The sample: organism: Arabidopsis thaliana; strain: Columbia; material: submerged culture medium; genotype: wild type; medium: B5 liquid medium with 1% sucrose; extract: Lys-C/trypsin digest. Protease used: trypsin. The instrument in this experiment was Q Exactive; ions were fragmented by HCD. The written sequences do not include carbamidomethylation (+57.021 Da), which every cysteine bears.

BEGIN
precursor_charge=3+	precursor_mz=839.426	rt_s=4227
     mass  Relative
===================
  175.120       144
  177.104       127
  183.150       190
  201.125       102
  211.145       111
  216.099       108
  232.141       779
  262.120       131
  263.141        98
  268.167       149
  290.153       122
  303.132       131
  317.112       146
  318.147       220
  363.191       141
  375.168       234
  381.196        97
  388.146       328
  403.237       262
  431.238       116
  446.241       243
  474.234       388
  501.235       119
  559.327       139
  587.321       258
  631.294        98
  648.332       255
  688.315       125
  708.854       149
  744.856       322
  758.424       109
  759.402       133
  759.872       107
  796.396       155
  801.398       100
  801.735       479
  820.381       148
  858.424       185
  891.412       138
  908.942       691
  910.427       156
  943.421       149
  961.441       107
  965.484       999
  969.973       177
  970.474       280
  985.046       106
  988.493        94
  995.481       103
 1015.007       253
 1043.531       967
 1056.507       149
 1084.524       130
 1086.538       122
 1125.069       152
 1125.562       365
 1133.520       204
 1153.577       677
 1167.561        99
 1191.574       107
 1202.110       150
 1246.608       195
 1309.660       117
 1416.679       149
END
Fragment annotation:
y1: 175.12
a2: 183.15
b2: 211.15
int(TN): 216.10
y2: 232.14
b3: 268.17
int(PGY): 318.15
int(PGYG): 375.17
int(PGYGV): 474.23
a6: 559.33
b6: 587.32
y12(2+): 631.29
y13(2+): 688.32
y14(2+): 744.86
y15(2+): 801.40
y23(3+): 801.74
y16(2+): 858.42
y17(2+): 908.94
y18(2+): 965.48
y19(2+): 1015.01
y20(2+): 1043.53
y21(2+): 1125.07
y21(2+) M+1: 1125.56
y22(2+): 1153.58
y23(2+): 1202.11
Top hit: LPGYGVITNIINGGLECGRGQDGR
Match probability: 99%
Modifications: only the fixed ones | Chemical formula: C106H174N34O35S | Explained intensity: 59% | Bond coverage: 14 of 23 | Neutral mass: 2515.256 Da | Order not fixed by the main ion series: G13-D22